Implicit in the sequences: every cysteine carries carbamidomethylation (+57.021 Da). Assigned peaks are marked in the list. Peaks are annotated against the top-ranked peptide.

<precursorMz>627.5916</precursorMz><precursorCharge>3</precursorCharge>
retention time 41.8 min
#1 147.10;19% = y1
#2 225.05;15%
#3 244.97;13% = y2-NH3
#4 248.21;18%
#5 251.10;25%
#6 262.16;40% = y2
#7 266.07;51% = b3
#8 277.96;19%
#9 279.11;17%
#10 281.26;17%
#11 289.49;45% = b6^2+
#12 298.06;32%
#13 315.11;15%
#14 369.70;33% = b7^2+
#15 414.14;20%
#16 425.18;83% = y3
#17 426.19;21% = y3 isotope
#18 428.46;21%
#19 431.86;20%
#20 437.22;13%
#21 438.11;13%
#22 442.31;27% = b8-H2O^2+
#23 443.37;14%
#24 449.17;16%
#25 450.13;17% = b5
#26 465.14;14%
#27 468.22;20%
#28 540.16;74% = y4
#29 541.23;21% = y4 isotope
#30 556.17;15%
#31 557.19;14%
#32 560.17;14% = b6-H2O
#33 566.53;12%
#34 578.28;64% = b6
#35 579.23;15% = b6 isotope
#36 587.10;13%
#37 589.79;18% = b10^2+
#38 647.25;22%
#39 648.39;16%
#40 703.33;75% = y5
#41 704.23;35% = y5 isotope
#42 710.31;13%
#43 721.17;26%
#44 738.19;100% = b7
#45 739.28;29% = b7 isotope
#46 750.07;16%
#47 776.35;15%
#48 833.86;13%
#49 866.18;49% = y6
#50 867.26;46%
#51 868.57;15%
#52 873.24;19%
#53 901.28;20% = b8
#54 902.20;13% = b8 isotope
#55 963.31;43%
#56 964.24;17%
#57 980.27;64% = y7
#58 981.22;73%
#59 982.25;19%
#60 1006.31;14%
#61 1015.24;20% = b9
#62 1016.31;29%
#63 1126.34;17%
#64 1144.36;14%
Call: GAHPSQCYNYYDYDK
Confidence: 99%
Modified residues: only the fixed ones
Elemental formula: C83H109N21O28S
Theoretical neutral mass: 1879.7472 Da
Error: +3.1 ppm
Matched intensity: 55%
Cleavages seen: 11 of 14
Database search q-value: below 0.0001
Organism: Filifactor alocis
Neutral mass: 1879.753 Da

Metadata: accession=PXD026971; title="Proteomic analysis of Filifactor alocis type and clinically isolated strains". Taxon: Filifactor alocis. Protease used: trypsin. Spectra were recorded on Orbitrap Fusion using HCD fragmentation. MS2 resolution: low (0.5 m/z tolerance).